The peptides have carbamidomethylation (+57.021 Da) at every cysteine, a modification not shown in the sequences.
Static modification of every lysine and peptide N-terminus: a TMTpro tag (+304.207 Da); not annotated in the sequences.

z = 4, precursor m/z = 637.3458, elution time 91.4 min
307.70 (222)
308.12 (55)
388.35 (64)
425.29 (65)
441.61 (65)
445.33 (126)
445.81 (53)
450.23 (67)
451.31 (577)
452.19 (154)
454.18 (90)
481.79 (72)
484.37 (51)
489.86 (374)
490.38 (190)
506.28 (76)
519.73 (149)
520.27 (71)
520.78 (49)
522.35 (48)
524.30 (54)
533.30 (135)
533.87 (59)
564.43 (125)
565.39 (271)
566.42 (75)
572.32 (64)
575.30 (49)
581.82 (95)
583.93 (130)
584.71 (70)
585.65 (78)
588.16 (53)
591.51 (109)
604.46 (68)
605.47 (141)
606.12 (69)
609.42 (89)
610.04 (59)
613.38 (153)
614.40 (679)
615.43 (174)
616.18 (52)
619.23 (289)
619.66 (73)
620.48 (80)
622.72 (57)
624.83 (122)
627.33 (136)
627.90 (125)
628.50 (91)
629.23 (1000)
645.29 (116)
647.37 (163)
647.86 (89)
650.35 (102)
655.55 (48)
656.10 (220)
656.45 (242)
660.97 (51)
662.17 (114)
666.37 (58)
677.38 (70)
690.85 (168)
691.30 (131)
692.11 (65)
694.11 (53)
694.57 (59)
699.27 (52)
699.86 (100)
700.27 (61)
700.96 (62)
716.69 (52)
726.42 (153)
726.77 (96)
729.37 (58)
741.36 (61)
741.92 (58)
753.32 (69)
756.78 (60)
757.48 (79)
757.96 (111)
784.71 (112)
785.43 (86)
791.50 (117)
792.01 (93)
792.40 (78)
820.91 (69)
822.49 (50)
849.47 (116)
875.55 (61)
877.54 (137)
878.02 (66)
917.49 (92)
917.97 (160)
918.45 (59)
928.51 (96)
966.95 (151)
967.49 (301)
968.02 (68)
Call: ELCSLASDLSQPDLVYK
Chance of being right: 99%
Mass error: -2.1 ppm
From protein: Proteasome adapter and scaffold protein ECM29 (ECPAS, Q5VYK3)
Position in protein: 1068-1084
Peak labels: 451.31 (y1); 452.19 (y1 iso1); 489.86 (b6^2); 614.40 (y2); 615.43 (y2 iso1); 627.33 (y8^2); 647.37 (b9^2); 690.85 (b10^2); 917.49 (b14^2); 967.49 (b15^2)

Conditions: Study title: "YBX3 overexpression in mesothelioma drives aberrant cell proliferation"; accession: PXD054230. Organism(s): Homo sapiens. Conditions of this sample: material: cultured cells; mixed conditions: mesothelioma patient-derived cell lines 7T, 8T, 13T and healthy primary control cells. The peptides come from proteins digested with trypsin. Fragmentation by CID; spectra measured on Orbitrap Fusion Lumos. Fragment tolerance: 0.5 m/z.